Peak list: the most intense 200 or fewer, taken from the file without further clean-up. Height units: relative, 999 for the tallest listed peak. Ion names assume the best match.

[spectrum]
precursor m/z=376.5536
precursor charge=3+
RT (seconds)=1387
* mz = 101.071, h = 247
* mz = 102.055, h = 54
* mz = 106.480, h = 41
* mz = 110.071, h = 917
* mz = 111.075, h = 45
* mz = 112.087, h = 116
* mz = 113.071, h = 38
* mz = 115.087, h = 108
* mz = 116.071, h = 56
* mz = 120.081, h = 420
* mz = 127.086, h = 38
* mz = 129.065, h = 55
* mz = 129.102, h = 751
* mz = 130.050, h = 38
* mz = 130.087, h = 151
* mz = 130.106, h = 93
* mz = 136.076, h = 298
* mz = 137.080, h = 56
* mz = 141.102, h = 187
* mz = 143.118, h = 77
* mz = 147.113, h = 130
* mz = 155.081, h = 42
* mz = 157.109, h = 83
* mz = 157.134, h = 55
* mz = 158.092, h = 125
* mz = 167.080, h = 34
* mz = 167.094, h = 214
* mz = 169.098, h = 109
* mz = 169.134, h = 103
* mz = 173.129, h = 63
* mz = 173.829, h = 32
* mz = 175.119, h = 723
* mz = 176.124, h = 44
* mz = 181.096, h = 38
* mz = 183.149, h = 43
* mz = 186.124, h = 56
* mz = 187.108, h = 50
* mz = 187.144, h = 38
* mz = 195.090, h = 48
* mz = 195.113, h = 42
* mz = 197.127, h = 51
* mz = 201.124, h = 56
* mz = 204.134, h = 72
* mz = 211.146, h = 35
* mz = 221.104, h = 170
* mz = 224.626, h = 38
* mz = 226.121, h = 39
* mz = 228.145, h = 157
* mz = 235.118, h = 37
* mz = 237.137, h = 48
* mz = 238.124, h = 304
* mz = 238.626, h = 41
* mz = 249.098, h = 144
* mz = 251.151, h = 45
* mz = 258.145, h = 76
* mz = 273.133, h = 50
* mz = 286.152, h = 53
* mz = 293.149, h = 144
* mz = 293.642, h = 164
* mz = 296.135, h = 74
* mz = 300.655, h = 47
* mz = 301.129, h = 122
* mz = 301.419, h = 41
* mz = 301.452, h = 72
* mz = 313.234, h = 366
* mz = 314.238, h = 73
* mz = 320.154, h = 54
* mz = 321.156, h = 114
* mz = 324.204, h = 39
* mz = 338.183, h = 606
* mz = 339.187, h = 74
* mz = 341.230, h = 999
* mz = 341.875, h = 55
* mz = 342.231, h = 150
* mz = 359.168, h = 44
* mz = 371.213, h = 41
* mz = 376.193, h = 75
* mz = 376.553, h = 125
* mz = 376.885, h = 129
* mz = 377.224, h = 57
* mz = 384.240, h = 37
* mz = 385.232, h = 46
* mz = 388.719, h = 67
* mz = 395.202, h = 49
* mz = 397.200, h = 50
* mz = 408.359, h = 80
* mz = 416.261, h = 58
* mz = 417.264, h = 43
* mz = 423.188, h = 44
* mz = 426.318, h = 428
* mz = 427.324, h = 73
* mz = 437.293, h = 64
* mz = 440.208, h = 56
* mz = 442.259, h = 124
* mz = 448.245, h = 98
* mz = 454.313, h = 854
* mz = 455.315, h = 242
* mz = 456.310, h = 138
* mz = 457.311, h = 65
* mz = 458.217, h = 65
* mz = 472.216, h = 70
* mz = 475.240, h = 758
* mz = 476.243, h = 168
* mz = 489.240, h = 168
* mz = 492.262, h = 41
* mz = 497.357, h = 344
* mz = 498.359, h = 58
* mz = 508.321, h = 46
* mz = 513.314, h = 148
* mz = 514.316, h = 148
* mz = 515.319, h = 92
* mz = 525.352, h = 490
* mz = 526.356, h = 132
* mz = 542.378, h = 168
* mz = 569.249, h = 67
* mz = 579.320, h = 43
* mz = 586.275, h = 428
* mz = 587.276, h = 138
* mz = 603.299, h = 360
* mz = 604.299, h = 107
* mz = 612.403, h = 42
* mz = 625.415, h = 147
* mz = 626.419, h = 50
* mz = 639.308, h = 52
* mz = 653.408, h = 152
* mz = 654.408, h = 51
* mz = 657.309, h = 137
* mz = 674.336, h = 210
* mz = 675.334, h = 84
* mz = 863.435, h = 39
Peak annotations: 101.07 [Imm-Q] | 110.07 [Imm-H] | 111.08 [Imm-H iso1] | 112.09 [Imm-R-NH3] | 136.08 [Imm-Y] | 137.08 [Imm-Y iso1] | 157.11 [y1-H2O] | 158.09 [y1-NH3] | 175.12 [y1] | 176.12 [y1 iso1] | 228.15 [b2] | 238.12 [y3²⁺] | 238.63 [y3²⁺ iso1] | 273.13 [HY-CO internal] | 293.64 [y4-NH3²⁺] | 301.13 [HY internal] | 313.23 [a3] | 314.24 [a3 iso1] | 321.16 [y2-NH3] | 324.20 [b3-NH3] | 338.18 [y2] | 339.19 [y2 iso1] | 341.23 [b3] | 342.23 [b3 iso1] | 376.55 [precursor³⁺] | 376.89 [precursor³⁺ iso1] | 426.32 [a4] | 427.32 [a4 iso1] | 454.31 [b4] | 455.32 [b4 iso1] | 458.22 [y3-NH3] | 475.24 [y3] | 476.24 [y3 iso1] | 497.36 [a5] | 498.36 [a5 iso1] | 508.32 [b5-NH3] | 525.35 [b5] | 526.36 [b5 iso1] | 586.28 [y4-NH3] | 587.28 [y4-NH3 iso1] | 603.30 [y4] | 604.30 [y4 iso1] | 625.42 [a6] | 626.42 [a6 iso1] | 653.41 [b6] | 654.41 [b6 iso1] | 657.31 [y5-NH3] | 674.34 [y5] | 675.33 [y5 iso1]
Proposed peptide: RALLAQHYR (almost certain)
PTMs: none
Chemical formula: C50H82N18O12
Matched intensity: 63%
Cleavages seen: 7 of 8
Taxon: Equus caballus
Measured neutral mass: 1126.639 Da
Residues the ladder does not order: R1-A2

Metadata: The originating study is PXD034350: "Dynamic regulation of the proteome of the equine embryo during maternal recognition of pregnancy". Origin (species): Equus caballus. Recorded for this sample: material: embryo (conceptus). Protease: trypsin. Fragment spectra were generated by HCD and measured on Q Exactive HF.